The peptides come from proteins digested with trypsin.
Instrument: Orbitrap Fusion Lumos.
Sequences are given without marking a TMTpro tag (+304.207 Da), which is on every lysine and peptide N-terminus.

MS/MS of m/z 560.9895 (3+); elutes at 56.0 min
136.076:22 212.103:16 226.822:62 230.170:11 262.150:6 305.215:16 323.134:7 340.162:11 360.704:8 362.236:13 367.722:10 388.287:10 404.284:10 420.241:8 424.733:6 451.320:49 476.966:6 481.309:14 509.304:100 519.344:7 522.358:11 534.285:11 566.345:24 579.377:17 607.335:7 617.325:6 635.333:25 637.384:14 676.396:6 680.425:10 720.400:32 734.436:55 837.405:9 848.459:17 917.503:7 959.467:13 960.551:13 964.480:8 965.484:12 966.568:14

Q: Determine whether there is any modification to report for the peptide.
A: None to report.

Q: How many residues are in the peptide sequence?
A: Number of residues: 10.

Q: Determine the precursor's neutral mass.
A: The calculation (m/z − 1.00728) × 3 returns 1679.947 Da.

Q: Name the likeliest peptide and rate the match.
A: GFPNQVPADK 99%

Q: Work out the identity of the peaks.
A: y1 451.320 | y2 566.345 | y3 637.384 | y4 734.436 | y4++ 367.722 | b1 362.236 | b2 509.304 | b4 720.400 | b5 848.459 | a2 481.309 | int(PN) 212.103 | int(PNQ) 340.162 | cleaved tag 305.215

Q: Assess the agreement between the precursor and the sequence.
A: Theory gives m/z 560.9903; the error is then -1.5 ppm.

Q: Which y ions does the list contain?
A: y1, y2, y3 and y4.

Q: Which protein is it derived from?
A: HD-GYP domain-containing protein (Bd1762, Q6MM79), residues 388 to 397.